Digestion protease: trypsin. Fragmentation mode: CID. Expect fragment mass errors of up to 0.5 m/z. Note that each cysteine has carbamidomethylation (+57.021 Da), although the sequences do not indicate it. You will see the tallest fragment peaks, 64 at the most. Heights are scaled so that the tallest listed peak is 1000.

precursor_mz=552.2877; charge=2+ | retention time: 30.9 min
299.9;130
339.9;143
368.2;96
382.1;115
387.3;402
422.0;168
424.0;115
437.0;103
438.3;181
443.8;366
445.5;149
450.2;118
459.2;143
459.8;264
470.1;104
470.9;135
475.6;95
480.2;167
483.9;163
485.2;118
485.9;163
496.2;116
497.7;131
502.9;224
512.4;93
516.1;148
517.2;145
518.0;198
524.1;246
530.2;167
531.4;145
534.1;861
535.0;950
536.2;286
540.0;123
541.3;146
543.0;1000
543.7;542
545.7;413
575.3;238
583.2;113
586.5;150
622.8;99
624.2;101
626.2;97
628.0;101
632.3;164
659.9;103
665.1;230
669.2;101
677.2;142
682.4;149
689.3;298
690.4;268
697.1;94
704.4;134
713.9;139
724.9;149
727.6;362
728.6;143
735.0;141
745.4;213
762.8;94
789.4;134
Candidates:
* VSQVDLETGR | 0.98
Modifications: none | Elemental formula: C45H78N14O18 | Theoretical neutral mass: 1102.5619 Da | Mass error: -0.9 ppm | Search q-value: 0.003 | Precursor neutral mass: 1102.561 Da | Residues the ladder does not order: V1-Q3, V4-D5, L6-R10
Annotated peaks: parent-H2O²⁺ = 543.0 | y5 = 575.3 | y7 = 789.4